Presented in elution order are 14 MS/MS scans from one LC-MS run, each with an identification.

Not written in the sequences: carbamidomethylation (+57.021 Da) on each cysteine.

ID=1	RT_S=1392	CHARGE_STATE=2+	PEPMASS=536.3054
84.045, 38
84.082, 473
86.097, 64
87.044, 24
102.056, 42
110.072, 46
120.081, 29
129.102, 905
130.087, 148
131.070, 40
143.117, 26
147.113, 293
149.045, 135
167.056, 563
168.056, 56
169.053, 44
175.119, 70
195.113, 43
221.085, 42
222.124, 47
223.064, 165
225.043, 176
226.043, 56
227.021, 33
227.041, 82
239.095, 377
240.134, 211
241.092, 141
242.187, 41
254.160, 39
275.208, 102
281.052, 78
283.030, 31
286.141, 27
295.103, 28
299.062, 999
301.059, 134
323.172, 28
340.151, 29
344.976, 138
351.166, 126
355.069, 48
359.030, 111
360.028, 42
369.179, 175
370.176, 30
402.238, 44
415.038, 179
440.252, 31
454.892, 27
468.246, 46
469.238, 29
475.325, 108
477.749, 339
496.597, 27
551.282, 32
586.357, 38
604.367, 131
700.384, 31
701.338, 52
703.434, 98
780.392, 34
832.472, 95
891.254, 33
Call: (-17.03)-QKEVESLKK
Certainty: confident
Error: -0.9 ppm
Organism: Mus musculus
Neutral mass: 1070.596 Da
Explained peaks: 84.045 is a1, 84.082 is imm K-NH3, 86.097 is imm L/I, 102.056 is imm E, 129.102 is y1-H2O, 130.087 is y1-NH3, 147.113 is y1, 222.124 is b2-H2O, 240.134 is b2, 275.208 is y2, 351.166 is b3-H2O, 369.179 is b3, 440.252 is a4, 468.246 is b4, 475.325 is y4, 586.357 is y5-H2O, 604.367 is y5, 703.434 is y6, 832.472 is y7

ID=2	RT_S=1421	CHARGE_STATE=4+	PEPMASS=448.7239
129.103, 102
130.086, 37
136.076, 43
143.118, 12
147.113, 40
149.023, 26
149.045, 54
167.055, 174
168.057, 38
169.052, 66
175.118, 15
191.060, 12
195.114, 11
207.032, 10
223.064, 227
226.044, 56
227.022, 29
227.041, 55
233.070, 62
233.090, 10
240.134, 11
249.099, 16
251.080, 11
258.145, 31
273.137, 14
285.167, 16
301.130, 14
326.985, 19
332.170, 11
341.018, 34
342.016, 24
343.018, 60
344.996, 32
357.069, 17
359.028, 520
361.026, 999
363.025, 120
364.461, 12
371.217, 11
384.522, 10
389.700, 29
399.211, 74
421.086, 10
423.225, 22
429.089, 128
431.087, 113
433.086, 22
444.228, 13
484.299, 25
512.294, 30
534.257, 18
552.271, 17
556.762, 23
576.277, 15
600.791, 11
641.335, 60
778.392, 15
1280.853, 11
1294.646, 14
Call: RQNLEHYNGKEFEK
Certainty: fairly confident
Error: -2.0 ppm
Neutral mass: 1790.866 Da
Explained peaks: 129.103 is y1-H2O, 130.086 is y1-NH3, 136.076 is imm Y, 147.113 is y1, 258.145 is y2-H2O, 285.167 is b2, 332.170 is y5-NH3^2+, 371.217 is a3, 384.522 is y9^3+, 389.700 is b6^2+, 399.211 is b3, 423.225 is y3, 444.228 is prec-H2O^4+, 484.299 is a4, 512.294 is b4, 534.257 is y4-H2O, 552.271 is y4, 556.762 is b9^2+, 576.277 is y9^2+, 641.335 is b5, 778.392 is b6

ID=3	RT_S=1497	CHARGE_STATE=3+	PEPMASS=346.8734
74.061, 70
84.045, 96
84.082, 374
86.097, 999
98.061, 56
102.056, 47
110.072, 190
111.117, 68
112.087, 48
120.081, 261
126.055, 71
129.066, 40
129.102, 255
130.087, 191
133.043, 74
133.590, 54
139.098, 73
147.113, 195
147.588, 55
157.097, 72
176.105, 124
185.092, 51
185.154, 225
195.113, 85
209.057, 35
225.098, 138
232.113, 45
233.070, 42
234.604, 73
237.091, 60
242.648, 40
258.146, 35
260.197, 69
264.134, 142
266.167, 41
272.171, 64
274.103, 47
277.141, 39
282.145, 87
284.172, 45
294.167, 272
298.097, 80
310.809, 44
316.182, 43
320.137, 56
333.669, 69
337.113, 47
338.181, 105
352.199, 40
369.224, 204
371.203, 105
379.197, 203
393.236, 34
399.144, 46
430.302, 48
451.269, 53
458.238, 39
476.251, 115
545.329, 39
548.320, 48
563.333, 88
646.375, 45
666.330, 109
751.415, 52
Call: RHVTDGLLK
Certainty: confident
Error: +0.2 ppm
Neutral mass: 1037.598 Da
Explained peaks: 74.061 is y1^2+, 84.082 is imm K-NH3, 86.097 is imm L/I, 110.072 is imm H, 112.087 is imm R-NH3, 129.102 is y1-H2O, 130.087 is y1-NH3, 147.113 is y1, 147.588 is b2^2+, 260.197 is y2, 274.103 is int. TDG, 277.141 is b2-NH3, 294.167 is b2, 333.669 is b6^2+, 338.181 is int. HVT, 393.236 is b3, 430.302 is y4, 545.329 is y5, 646.375 is y6, 666.330 is b6

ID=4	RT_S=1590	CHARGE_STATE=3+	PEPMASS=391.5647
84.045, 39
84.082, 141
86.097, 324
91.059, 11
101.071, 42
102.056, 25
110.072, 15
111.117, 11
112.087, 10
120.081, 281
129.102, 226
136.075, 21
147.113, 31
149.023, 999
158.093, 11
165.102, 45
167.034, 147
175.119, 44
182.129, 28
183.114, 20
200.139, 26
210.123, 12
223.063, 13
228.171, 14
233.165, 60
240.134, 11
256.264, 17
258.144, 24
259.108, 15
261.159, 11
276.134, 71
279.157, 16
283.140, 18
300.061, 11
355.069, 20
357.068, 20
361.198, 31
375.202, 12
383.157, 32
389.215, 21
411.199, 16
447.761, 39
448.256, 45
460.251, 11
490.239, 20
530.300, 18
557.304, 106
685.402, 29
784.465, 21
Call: LFQVKPANQK
Certainty: confident
Error: +0.8 ppm
Organism: Mus musculus
Neutral mass: 1171.672 Da
Explained peaks: 84.045 is imm Q-NH3, 84.082 is imm K-NH3, 86.097 is imm L/I, 101.071 is imm Q, 120.081 is imm F, 129.102 is y1-H2O, 147.113 is y1, 233.165 is a2, 258.144 is y2-NH3, 261.159 is b2, 279.157 is y5^2+, 283.140 is int. PAN, 375.202 is int. FQV, 389.215 is b3, 411.199 is int. PANQ, 448.256 is y8-NH3^2+, 460.251 is y4, 530.300 is y9^2+, 557.304 is y5, 685.402 is y6, 784.465 is b7

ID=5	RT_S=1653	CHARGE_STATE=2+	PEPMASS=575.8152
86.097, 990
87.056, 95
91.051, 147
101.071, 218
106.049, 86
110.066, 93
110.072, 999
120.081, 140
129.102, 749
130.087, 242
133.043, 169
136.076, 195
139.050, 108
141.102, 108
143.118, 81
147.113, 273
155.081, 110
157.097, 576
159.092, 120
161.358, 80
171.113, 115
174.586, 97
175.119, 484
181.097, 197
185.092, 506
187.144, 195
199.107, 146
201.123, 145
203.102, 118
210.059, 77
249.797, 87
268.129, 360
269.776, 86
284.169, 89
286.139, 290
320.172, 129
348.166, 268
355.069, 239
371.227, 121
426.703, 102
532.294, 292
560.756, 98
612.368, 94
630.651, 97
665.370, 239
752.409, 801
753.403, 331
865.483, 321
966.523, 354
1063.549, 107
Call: SPTLSSQFKR
Certainty: confident
Error: +1.4 ppm
Organism: Mus musculus
Neutral mass: 1149.616 Da
Explained peaks: 86.097 is imm L/I, 101.071 is imm Q, 120.081 is imm F, 157.097 is a2, 171.113 is int. PT-CO, 175.119 is y1, 181.097 is int. PT-H2O, 185.092 is b2, 199.107 is int. PT, 201.123 is int. LS, 268.129 is b3-H2O, 286.139 is b3, 532.294 is y9^2+, 665.370 is y5, 752.409 is y6, 865.483 is y7, 966.523 is y8

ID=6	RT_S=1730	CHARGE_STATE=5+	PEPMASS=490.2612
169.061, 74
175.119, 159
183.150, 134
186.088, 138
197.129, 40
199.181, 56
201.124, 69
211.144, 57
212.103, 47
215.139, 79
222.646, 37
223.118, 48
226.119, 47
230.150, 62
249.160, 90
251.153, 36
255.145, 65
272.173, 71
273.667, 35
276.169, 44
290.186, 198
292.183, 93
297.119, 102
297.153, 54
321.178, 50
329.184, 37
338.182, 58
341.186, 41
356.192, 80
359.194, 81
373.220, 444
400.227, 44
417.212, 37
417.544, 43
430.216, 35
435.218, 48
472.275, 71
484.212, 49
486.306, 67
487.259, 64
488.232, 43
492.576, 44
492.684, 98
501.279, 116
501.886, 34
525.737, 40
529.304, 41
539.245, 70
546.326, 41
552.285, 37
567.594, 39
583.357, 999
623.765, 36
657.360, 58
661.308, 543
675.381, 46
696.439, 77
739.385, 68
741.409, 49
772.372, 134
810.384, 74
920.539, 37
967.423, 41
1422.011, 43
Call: TKEIGQQGQENADKSHIPLPTR
Certainty: confident
Error: +5.4 ppm
Neutral mass: 2446.270 Da
Explained peaks: 175.119 is y1, 183.150 is int. IP-CO, 186.088 is int. GQ, 211.144 is int. IP, 230.150 is b2, 251.153 is int. HI, 276.169 is y2, 292.183 is y5^2+, 329.184 is b6^2+, 338.182 is int. SHI, 341.186 is b3-H2O, 356.192 is y3-NH3, 359.194 is b3, 373.220 is y3, 472.275 is b4, 486.306 is y4, 529.304 is b5, 583.357 is y5, 657.360 is b6, 696.439 is y6, 739.385 is y13^2+, 920.539 is y8

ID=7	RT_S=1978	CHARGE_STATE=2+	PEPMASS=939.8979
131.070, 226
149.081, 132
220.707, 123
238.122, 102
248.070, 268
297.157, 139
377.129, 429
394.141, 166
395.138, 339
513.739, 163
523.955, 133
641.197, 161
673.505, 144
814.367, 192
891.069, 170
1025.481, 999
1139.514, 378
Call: CSFMDVNPNSHAEQSR
Certainty: fairly confident
Error: +1.5 ppm
Neutral mass: 1877.781 Da
Explained peaks: 248.070 is b2, 377.129 is b3-H2O, 394.141 is int. FMD, 395.138 is b3, 641.197 is b5, 814.367 is y7, 1025.481 is y9, 1139.514 is y10

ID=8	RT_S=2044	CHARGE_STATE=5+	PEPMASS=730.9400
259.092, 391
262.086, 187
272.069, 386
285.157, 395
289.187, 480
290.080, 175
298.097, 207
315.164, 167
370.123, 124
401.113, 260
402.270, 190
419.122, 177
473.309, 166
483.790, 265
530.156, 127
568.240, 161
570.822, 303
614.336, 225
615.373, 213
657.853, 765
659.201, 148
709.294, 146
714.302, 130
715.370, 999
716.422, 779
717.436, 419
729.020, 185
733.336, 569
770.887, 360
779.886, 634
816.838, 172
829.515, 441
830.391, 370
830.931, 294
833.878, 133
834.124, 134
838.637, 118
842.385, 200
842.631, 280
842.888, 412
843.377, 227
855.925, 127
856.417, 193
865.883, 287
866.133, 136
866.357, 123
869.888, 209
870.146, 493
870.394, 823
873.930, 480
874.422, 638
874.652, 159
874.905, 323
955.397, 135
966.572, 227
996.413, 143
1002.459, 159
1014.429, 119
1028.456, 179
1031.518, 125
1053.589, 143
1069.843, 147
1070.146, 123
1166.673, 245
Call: GVQCEEEEEEKKDSGVASTEDSSSSHITAAALAAK
Certainty: fairly confident
Error: +2.7 ppm
Organism: Mus musculus
Neutral mass: 3649.664 Da
Explained peaks: 285.157 is b3, 289.187 is y3, 315.164 is int. SGVA, 401.113 is int. CEE-H2O, 402.270 is y4, 419.122 is int. CEE, 473.309 is y5, 483.790 is y10^2+, 570.822 is y12^2+, 614.336 is y13^2+, 615.373 is y7, 657.853 is y14^2+, 715.370 is y15^2+, 716.422 is y8, 770.887 is y16-H2O^2+, 779.886 is y16^2+, 829.515 is y9, 873.930 is y18^2+, 966.572 is y10, 996.413 is b18^2+, 1053.589 is y11

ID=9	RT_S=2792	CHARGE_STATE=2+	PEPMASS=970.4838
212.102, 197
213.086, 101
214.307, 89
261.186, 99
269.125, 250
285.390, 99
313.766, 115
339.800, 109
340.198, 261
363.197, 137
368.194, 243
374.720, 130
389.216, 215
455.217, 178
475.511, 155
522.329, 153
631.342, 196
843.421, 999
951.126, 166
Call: GPNVSGLQCAIPDLENQK
Certainty: fairly confident
Error: +3.2 ppm
Neutral mass: 1938.953 Da
Explained peaks: 212.102 is int. PN, 213.086 is int. PD, 269.125 is b3, 340.198 is a4, 368.194 is b4, 389.216 is y3, 455.217 is int. PDLE, 631.342 is y5, 843.421 is y7

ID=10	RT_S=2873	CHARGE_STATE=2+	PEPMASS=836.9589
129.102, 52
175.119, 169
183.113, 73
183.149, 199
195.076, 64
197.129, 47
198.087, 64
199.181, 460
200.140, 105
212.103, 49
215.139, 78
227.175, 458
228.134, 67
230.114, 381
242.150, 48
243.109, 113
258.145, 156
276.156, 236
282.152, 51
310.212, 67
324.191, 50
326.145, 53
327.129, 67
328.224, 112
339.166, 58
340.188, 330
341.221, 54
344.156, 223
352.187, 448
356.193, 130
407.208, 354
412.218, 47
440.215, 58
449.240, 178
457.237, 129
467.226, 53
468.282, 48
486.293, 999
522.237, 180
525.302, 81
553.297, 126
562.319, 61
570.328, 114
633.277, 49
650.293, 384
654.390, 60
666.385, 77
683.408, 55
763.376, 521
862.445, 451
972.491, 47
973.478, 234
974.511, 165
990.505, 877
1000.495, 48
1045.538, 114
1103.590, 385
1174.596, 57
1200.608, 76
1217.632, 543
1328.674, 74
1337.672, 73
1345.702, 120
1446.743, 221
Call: ILTQNIQVIQDTMR
Certainty: confident
Error: +3.3 ppm
Neutral mass: 1671.903 Da
Explained peaks: 175.119 is y1, 197.129 is int. LT-H2O, 199.181 is a2, 200.140 is int. NI-CO, 212.103 is int. TQ-H2O, 215.139 is int. LT, 227.175 is b2, 228.134 is int. NI, 230.114 is int. TQ, 242.150 is int. IQ, 243.109 is int. QN, 310.212 is b3-H2O, 326.145 is int. TQN-H2O, 328.224 is b3, 341.221 is int. IQV, 344.156 is int. TQN, 356.193 is int. QNI, 407.208 is y3, 457.237 is int. LTQN, 522.237 is y4, 553.297 is b5-NH3, 570.328 is b5, 650.293 is y5, 666.385 is b6-NH3, 683.408 is b6, 763.376 is y6, 862.445 is y7, 972.491 is y8-H2O, 973.478 is y8-NH3, 990.505 is y8, 1103.590 is y9, 1200.608 is y10-NH3, 1217.632 is y10, 1328.674 is y11-NH3, 1345.702 is y11, 1446.743 is y12

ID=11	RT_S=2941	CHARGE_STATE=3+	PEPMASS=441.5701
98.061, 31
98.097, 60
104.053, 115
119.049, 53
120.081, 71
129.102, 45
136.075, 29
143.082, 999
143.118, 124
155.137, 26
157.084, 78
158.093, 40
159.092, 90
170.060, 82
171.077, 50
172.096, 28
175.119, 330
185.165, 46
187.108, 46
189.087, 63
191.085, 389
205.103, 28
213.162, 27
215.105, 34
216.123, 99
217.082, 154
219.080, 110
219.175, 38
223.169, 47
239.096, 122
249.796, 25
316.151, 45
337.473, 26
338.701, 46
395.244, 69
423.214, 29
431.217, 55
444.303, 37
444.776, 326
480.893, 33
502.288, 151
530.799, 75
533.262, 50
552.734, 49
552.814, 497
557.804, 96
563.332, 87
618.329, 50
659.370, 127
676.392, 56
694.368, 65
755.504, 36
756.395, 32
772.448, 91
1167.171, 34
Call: SMTDVLTMLRR
Certainty: confident
Error: +2.9 ppm
Neutral mass: 1321.688 Da
Explained peaks: 104.053 is imm M, 158.093 is y1-NH3, 175.119 is y1, 185.165 is int. VL-CO, 187.108 is int. DV-CO, 189.087 is int. TD-CO, 191.085 is a2, 213.162 is int. VL, 215.105 is int. DV, 217.082 is int. TD, 219.080 is b2, 316.151 is int. TDV, 338.701 is y5^2+, 395.244 is y6^2+, 444.303 is y3, 444.776 is y7^2+, 502.288 is y8^2+, 552.814 is y9^2+, 618.329 is y10^2+, 659.370 is y5-NH3, 676.392 is y5, 772.448 is y6-NH3

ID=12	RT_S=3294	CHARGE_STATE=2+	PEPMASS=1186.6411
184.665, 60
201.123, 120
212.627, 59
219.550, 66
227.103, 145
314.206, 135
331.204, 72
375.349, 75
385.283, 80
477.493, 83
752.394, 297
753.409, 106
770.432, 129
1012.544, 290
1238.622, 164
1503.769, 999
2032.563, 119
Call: SLLVLDEVPPAPEPPTSISPASR
Certainty: fairly confident
Error: +1.8 ppm
Neutral mass: 2371.268 Da
Explained peaks: 201.123 is b2, 227.103 is int. PE, 314.206 is b3, 752.394 is y15^2+, 770.432 is b7, 1012.544 is y10, 1238.622 is y12, 1503.769 is y15

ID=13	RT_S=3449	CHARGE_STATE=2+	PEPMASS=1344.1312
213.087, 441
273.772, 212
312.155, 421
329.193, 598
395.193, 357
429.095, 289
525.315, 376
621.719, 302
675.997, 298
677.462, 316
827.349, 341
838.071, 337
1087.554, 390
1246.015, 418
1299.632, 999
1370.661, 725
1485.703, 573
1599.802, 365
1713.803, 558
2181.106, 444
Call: SGSWNLDTLDIDAPDLTSTCPVPGR
Certainty: fairly confident
Error: -2.5 ppm
Organism: Mus musculus
Neutral mass: 2686.248 Da
Explained peaks: 213.087 is int. PD, 329.193 is y3, 525.315 is y5, 1087.554 is y10, 1299.632 is y12, 1370.661 is y13, 1485.703 is b14, 1713.803 is b16

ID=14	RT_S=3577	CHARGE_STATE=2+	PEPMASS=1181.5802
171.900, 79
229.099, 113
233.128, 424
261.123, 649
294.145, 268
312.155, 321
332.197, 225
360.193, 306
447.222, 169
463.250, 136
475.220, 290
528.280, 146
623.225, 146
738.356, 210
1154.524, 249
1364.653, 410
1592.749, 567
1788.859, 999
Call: (+42.01)-ATPYVPVPMPIGNSASSFTNNR
Certainty: fairly confident
Error: +1.5 ppm
Organism: Mus musculus
Neutral mass: 2361.146 Da
Explained peaks: 229.099 is int. PM, 233.128 is int. PY-CO, 261.123 is int. PY, 294.145 is b3-H2O, 312.155 is b3, 360.193 is int. PYV, 447.222 is a4, 475.220 is b4, 738.356 is y6, 1154.524 is y11, 1364.653 is y13, 1592.749 is y15, 1788.859 is y17

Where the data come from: In terms of species, the sample is from Mus musculus. Conditions of this sample: strain: C57BL/6; material: testis extract; genotype: Mael knockout; time: 3 months of age; treatment: anti-ORF1p immunoprecipitation; extract: 300 mM KCl wash; rnase treatment: none. Protease: trypsin. Measured on Q Exactive (HCD).